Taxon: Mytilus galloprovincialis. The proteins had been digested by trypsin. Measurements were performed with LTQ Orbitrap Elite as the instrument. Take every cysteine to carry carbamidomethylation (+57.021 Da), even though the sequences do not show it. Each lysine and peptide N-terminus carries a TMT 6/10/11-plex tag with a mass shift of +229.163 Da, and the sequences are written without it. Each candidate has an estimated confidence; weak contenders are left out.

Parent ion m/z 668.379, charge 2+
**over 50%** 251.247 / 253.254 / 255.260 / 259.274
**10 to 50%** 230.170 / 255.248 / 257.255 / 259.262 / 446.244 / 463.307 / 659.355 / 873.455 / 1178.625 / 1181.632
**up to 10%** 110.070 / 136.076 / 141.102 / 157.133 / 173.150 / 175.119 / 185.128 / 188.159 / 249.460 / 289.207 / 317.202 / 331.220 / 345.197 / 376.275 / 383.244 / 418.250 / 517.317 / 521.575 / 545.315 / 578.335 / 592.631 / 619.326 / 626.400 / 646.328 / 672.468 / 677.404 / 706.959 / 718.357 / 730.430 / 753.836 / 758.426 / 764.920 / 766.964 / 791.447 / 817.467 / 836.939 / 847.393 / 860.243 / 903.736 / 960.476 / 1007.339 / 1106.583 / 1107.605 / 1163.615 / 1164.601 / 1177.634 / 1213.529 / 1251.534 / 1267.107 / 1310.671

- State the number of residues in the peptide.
  A total of 8 residues.

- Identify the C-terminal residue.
  Residue: lysine (K).

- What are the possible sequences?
  SEVNVDSK (99%)

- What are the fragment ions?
  376.275 is y_1, 463.307 is y_2, 578.335 is y_3, 677.404 is y_4, 791.447 is y_5, 317.202 is b_1, 446.244 is b_2, 545.315 is b_3, 659.355 is b_4, 758.426 is b_5, 873.455 is b_6, 960.476 is b_7, 289.207 is a_1, 418.250 is a_2, 517.317 is a_3, 730.430 is a_5, 230.170 is tag ion

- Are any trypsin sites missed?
  No, none.

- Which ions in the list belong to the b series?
  b1, b2, b3, b4, b5, b6 and b7.

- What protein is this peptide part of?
  Regulator of G-protein signaling (MGAL_10B005132, A0A8B6CFS2), residues 403 to 410.